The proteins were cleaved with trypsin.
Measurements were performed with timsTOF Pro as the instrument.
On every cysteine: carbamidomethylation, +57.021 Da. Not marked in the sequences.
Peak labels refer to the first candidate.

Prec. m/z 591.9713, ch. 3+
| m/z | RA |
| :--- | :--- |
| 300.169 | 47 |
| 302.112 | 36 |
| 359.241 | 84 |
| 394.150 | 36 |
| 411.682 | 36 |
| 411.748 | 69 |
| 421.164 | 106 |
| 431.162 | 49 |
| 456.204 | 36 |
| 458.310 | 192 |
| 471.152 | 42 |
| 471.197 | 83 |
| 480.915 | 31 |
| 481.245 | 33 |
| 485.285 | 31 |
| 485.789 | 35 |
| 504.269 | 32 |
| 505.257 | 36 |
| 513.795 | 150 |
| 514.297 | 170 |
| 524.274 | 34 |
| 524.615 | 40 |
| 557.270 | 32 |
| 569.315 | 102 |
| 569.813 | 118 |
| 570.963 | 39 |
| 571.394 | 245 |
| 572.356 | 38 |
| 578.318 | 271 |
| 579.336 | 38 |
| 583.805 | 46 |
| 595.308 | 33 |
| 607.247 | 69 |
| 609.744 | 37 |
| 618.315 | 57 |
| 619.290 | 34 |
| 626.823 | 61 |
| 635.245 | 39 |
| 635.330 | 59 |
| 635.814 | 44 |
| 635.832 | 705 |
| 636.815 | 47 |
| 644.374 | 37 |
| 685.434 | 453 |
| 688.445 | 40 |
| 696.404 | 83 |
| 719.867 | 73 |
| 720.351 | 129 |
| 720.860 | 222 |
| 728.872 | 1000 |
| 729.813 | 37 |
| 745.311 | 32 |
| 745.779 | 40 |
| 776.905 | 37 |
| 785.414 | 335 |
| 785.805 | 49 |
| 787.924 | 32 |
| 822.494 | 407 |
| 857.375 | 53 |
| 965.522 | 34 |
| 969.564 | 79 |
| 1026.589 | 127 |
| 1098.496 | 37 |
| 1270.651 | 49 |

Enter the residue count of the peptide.
It contains 15 residues.

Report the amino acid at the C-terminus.
R, arginine.

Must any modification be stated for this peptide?
None.

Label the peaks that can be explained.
{"b3-H2O": 300.169, "int WD": 302.112, "y3": 359.241, "y7++": 411.748, "y4": 458.310, "int EGFH": 471.197, "y8++": 485.285, "y8++ M+1": 485.789, "b4": 504.269, "y9++": 513.795, "y9++ M+1": 514.297, "y10-H2O++": 569.315, "y10-NH3++": 569.813, "y5": 571.394, "y10++": 578.318, "b5": 619.290, "y11-H2O++": 626.823, "y11++": 635.832, "y6": 685.434, "y12-H2O++": 719.867, "y12-NH3++": 720.351, "y12++": 728.872, "y13-NH3++": 776.905, "y13++": 785.414, "y7": 822.494, "y8": 969.564, "y9": 1026.589, "y11": 1270.651}

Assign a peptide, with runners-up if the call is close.
GFLWDEGFHNLVIAR
Reliability: confident

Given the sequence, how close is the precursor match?
Using the theoretical m/z of 591.9739, one obtains an error of -4.4 ppm.

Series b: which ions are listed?
b4 and b5.

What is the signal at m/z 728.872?
You are looking at y12++ at m/z 728.872, which corresponds to the last 12 residues (WDEGFHNLVIAR), charge 2+.